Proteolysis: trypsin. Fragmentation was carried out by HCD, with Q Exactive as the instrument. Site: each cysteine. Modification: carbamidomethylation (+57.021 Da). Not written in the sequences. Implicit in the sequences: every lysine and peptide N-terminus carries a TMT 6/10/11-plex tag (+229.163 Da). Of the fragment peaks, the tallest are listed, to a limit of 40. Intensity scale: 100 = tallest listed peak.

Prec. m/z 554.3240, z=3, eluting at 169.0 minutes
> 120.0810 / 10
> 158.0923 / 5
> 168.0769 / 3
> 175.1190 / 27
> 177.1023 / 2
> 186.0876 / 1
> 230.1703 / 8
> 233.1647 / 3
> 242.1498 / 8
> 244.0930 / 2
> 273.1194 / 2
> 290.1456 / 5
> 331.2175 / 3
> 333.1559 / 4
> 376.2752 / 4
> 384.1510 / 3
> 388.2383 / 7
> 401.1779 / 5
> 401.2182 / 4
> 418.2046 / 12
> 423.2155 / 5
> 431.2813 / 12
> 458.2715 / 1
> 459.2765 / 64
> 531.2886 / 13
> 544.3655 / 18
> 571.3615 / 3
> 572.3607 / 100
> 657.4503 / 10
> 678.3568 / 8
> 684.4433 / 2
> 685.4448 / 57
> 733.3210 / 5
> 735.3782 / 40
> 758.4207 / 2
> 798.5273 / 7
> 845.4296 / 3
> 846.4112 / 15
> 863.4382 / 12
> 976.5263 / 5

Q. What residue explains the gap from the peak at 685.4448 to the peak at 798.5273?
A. The gap is 113.0825, which matches leucine or isoleucine (L/I), residue mass 113.0841.

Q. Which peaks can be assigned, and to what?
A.
m/z 175.1190: y1 +R
m/z 290.1456: y2 +D
m/z 418.2046: y3 +Q
m/z 531.2886: y4 +I
m/z 678.3568: y5 +F
m/z 735.3782: y6 +G
m/z 863.4382: y7 +Q
m/z 976.5263: y8 +L
m/z 331.2175: b1 +T
m/z 388.2383: b2 +G
m/z 459.2765: b3 +A
m/z 572.3607: b4 +L
m/z 685.4448: b5 +L
m/z 798.5273: b6 +L
m/z 158.0923: y1-NH3
m/z 273.1194: y2-NH3
m/z 401.1779: y3-NH3
m/z 845.4296: y7-H2O
m/z 846.4112: y7-NH3
m/z 423.2155: y7-H2O²⁺
m/z 431.2813: a3
m/z 544.3655: a4
m/z 657.4503: a5
m/z 186.0876: internal QG
m/z 242.1498: internal LQ
m/z 244.0930: internal QD
m/z 333.1559: internal QGF
m/z 120.0810: imm. F
m/z 230.1703: cleaved tag

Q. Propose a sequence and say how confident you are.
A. TGALLLQGFIQDR (confident, 99%)